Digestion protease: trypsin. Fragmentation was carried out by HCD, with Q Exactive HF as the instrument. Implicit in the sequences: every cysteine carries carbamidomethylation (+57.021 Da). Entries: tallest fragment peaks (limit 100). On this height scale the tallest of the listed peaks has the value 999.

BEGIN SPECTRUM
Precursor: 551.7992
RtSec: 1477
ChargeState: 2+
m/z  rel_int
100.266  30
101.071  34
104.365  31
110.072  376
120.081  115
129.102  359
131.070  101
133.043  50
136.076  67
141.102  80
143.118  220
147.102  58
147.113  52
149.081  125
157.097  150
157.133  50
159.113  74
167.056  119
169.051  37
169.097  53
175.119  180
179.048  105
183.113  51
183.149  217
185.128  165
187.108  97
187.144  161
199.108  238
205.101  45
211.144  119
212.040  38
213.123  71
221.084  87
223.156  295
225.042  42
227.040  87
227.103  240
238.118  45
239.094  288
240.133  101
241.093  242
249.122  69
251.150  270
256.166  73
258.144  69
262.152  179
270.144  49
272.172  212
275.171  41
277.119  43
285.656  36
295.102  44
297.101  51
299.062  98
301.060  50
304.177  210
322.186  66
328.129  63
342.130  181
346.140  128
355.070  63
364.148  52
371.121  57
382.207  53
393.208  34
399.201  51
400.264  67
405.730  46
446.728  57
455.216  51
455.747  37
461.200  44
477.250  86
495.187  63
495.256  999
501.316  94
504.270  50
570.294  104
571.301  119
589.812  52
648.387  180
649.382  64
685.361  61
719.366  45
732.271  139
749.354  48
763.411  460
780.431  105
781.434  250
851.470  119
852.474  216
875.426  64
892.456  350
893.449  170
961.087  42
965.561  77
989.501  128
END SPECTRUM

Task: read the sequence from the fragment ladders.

Precursor record: m/z 551.7992 | charge 2+ | neutral mass 1101.584 Da.

y series, read from the C-terminus, starting from water plus a proton (19.018):
y1 175.119: +156.101 = R
y2 272.172: +97.053 = P
y3 400.264: +128.092 = K
y4 501.316: +101.052 = T
y5 648.387: +147.071 = F
y6 763.411: +115.024 = D
y7 892.456: +129.045 = E
y8 989.501: +97.045 = P
Interval from the last y ion to the full peptide (MH+): 113.09 = L/I

b series, read from the N-terminus, beginning at a proton (1.007):
b2 211.144: +210.137 = a gap, perhaps L/I + P
b4 455.216: +244.072 = a gap, perhaps D + E, or M(+15.99) + P

LPEDFTKPR, calculated mass 1101.582 Da, is the peptide that was matched. The mass differences alone cannot distinguish L from I.

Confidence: very strong
Assigned peaks: 120.08 = immonium F, 175.12 = y1, 183.15 = a2, 211.14 = b2, 272.17 = y2, 342.13 = PED internal, 346.14 = DFT-H2O internal, 364.15 = DFT internal, 382.21 = y6++, 400.26 = y3, 446.73 = y7++, 455.22 = b4, 495.26 = y8++, 501.32 = y4, 648.39 = y5, 763.41 = y6, 875.43 = y7-NH3, 892.46 = y7, 989.50 = y8